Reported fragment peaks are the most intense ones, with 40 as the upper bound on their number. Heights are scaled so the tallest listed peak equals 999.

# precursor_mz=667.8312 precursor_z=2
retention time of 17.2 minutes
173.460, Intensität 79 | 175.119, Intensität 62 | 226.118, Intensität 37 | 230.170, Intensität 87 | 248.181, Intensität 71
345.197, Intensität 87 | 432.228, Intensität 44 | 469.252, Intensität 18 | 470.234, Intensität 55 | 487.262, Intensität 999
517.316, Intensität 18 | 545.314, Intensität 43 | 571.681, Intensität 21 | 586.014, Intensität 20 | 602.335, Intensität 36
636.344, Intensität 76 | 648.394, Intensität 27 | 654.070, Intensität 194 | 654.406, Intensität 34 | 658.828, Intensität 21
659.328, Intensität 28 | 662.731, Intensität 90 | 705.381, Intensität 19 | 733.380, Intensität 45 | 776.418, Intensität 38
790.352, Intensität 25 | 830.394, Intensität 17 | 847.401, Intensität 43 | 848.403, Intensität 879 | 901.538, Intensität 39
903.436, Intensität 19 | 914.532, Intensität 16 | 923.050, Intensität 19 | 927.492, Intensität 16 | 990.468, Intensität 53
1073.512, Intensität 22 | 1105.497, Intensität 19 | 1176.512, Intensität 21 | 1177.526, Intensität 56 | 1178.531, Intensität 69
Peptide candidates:
#1 (tmt)-DSLGMDPQSR, probability 99%
Modified residues: a TMT 6/10/11-plex tag on the N-terminus
Precursor error: -1.5 ppm
Source protein: Ciliary microtubule inner protein 4 (CIMIP4, O43247)
Stretches of unproven order: P7-Q8
Annotated peaks:
173.460, Intensität 79 "unassigned" | 175.119, Intensität 62 "y1" | 226.118, Intensität 37 "internal PQ" | 230.170, Intensität 87 "intact tag" | 248.181, Intensität 71 "unassigned"
345.197, Intensität 87 "b1" | 432.228, Intensität 44 "b2" | 469.252, Intensität 18 "y4-H2O" | 470.234, Intensität 55 "y4-NH3" | 487.262, Intensität 999 "y4"
517.316, Intensität 18 "a3" | 545.314, Intensität 43 "b3" | 571.681, Intensität 21 "unassigned" | 586.014, Intensität 20 "unassigned" | 602.335, Intensität 36 "b4"
636.344, Intensität 76 "unassigned" | 648.394, Intensität 27 "unassigned" | 654.070, Intensität 194 "unassigned" | 654.406, Intensität 34 "unassigned" | 658.828, Intensität 21 "precursor-H2O++"
659.328, Intensität 28 "precursor-H2O++ isotope" | 662.731, Intensität 90 "unassigned" | 705.381, Intensität 19 "a5" | 733.380, Intensität 45 "b5" | 776.418, Intensität 38 "unassigned"
790.352, Intensität 25 "y7" | 830.394, Intensität 17 "b6-H2O" | 847.401, Intensität 43 "unassigned" | 848.403, Intensität 879 "b6" | 901.538, Intensität 39 "unassigned"
903.436, Intensität 19 "y8" | 914.532, Intensität 16 "unassigned" | 923.050, Intensität 19 "unassigned" | 927.492, Intensität 16 "unassigned" | 990.468, Intensität 53 "y9"
1073.512, Intensität 22 "b8" | 1105.497, Intensität 19 "unassigned" | 1176.512, Intensität 21 "unassigned" | 1177.526, Intensität 56 "unassigned" | 1178.531, Intensität 69 "unassigned"

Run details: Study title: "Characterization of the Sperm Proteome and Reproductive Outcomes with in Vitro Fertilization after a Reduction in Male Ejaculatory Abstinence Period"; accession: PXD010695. The analysed material came from Homo sapiens. The sample: material: sperm from semen; clinical group: normal. Digested with trypsin. Instrument: Orbitrap Fusion, HCD.